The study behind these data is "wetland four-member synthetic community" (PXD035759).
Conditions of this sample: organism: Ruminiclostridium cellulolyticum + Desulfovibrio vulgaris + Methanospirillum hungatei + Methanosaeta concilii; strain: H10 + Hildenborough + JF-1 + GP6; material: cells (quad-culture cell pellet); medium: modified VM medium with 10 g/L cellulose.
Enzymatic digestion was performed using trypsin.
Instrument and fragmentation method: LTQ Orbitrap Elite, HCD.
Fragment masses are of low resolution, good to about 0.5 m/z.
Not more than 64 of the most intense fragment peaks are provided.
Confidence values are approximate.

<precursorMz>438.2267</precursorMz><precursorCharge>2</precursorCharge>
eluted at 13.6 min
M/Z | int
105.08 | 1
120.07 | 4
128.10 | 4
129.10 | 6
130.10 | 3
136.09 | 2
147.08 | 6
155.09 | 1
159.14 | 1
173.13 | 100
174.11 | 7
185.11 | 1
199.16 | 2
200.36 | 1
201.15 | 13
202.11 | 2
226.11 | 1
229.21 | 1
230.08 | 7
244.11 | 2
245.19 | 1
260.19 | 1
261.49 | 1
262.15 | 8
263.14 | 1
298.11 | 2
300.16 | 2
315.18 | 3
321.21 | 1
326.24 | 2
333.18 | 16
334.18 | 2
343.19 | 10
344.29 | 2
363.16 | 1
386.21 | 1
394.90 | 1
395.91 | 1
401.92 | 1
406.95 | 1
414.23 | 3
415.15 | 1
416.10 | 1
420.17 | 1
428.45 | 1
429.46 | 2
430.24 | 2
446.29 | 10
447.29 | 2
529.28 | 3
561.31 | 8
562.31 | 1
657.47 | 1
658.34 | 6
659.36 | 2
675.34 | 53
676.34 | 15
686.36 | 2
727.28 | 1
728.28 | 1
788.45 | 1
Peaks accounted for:
ion	m/z
y1-18	129.10
y1	147.08
a2	173.13
b2	201.15
y2	262.15
y3	333.18
y4	446.29
y4 M+1	447.29
y5	561.31
y5 M+1	562.31
y6-17	658.34
y6-17 M+1	659.36
y6	675.34
y6 M+1	676.34
Shortlist:
- SINDIADK (99%)
Elemental formula: C36H62N10O15
Theoretical neutral mass: 874.4396 Da
Precursor mass error: -0.9 ppm
Bond coverage: 6 of 7
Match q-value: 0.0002
Precursor neutral mass: 874.439 Da
Order not fixed by the main ion series: S1-I2